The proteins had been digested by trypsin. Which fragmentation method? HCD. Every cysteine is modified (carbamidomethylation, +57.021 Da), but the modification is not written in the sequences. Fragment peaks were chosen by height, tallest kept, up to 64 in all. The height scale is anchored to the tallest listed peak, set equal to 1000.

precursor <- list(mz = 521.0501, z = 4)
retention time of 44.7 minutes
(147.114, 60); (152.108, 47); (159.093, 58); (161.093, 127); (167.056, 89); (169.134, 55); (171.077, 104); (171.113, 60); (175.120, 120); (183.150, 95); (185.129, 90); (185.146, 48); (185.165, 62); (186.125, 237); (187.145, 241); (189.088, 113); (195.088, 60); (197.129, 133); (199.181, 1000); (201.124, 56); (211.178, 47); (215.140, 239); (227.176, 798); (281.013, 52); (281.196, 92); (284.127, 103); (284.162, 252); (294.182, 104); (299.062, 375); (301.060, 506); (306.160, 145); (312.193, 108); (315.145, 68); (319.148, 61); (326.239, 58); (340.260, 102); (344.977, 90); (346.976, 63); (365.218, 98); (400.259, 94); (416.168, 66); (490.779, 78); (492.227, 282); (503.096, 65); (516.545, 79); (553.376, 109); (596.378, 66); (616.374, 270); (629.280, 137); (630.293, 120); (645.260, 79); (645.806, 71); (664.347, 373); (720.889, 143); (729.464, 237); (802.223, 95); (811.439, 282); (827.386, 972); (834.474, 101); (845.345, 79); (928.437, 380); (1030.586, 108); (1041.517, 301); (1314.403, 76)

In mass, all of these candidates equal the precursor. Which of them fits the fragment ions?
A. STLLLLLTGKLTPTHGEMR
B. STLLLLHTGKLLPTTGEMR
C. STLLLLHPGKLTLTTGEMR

A. Matches (b and y ions) = 11 for A, 5 for B and 5 for C.

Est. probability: 99%
Annotated peaks:
* 161.09 = a2
* 171.08 = b2-H2O
* 175.12 = y1
* 189.09 = b2
* 284.16 = b3-H2O
* 294.18 = internal-LTP-H2O
* 306.16 = y2
* 312.19 = internal-LTP
* 315.15 = y5(2+)
* 340.26 = internal-LLL
* 400.26 = internal-LTGK
* 492.23 = y4
* 516.55 = parent-H2O(4+)
* 629.28 = y5
* 664.35 = y12(2+)
* 720.89 = y13(2+)
* 827.39 = y7
* 928.44 = y8
* 1041.52 = y9